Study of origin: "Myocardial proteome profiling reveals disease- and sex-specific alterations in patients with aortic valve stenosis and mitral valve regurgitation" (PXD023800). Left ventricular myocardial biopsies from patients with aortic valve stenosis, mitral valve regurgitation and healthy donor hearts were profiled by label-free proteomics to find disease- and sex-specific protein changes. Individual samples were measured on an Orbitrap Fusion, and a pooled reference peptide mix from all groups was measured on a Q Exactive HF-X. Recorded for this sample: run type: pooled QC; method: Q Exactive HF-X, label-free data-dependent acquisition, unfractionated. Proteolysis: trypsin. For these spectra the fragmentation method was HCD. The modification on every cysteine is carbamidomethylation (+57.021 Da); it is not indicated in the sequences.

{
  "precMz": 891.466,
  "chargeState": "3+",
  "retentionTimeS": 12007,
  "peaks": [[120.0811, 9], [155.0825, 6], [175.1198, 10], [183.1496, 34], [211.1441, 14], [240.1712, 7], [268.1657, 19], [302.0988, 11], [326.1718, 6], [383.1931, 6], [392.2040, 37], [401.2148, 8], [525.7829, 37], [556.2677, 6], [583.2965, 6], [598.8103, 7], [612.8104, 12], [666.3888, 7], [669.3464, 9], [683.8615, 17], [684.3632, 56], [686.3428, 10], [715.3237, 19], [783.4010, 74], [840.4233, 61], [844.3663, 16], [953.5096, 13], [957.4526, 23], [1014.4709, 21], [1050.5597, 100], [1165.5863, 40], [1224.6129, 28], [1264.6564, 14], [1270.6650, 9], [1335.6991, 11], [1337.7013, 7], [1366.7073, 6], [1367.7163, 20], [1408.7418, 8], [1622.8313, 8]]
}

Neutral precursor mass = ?
2671.376 Da, the result of (m/z minus 1.00728) times 3.

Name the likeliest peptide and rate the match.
{"FGCGPPVEIGPILAVDPLGPPTSPER": "99%"}

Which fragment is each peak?
y1 = 175.1198, y3 = 401.2148, y6 = 686.3428, y7 = 783.4010, y7^2 = 392.2040, y8 = 840.4233, y9 = 953.5096, y10 = 1050.5597, y10^2 = 525.7829, y11 = 1165.5863, y11^2 = 583.2965, y12 = 1264.6564, y13 = 1335.6991, b7 = 715.3237, b8 = 844.3663, b9 = 957.4526, b10 = 1014.4709, b12 = 1224.6129, b13 = 1337.7013, b14 = 1408.7418, b16 = 1622.8313, int. GP = 155.0825, int. PI-CO = 183.1496, int. PI = 211.1441, int. IGP = 268.1657, int. PVE = 326.1718, int. AVDP = 383.1931, F immonium = 120.0811

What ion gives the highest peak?
The ion at m/z 1050.5597 is y10, corresponding to the last 10 residues (PLGPPTSPER), charge 1+.

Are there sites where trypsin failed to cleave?
Missed cleavages: none.

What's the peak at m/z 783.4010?
Peak at m/z 783.4010, assigned y7: the last 7 residues (PPTSPER), charge 1+.